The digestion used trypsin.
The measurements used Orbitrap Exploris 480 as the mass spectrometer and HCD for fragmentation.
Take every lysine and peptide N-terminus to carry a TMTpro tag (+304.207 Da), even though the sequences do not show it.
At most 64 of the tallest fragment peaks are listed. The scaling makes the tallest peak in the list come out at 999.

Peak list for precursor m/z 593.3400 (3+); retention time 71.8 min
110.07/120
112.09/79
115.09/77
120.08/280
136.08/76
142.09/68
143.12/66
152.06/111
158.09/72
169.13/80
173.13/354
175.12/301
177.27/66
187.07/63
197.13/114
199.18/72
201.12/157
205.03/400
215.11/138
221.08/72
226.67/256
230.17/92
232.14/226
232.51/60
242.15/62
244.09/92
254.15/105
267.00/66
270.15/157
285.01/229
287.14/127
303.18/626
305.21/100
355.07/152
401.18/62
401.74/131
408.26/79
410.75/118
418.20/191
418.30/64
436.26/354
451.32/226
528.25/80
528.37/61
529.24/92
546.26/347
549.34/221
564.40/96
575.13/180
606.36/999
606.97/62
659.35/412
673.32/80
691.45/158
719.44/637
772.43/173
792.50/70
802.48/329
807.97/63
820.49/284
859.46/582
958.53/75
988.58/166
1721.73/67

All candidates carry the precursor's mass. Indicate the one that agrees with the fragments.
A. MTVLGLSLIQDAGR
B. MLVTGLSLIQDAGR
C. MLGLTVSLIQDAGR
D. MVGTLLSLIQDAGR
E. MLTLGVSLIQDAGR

(C)

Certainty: almost certain
What each peak is:
imm(R-NH3) 112.09
y1-NH3 158.09
internal TV-CO 173.13
y1 175.12
internal DA 187.07
internal TV 201.12
y2-NH3 215.11
y2 232.14
internal IQ 242.15
internal QD 244.09
y3 303.18
intact tag 305.21
y4-NH3 401.18
a1 408.26
y4 418.20
b1 436.26
y5-H2O 528.25
y5-NH3 529.24
y5 546.26
b2 549.34
b3 606.36
y6 659.35
a4 691.45
b4 719.44
y7 772.43
a5 792.50
b5-H2O 802.48
b5 820.49
y8 859.46
y9 958.53
b7-H2O 988.58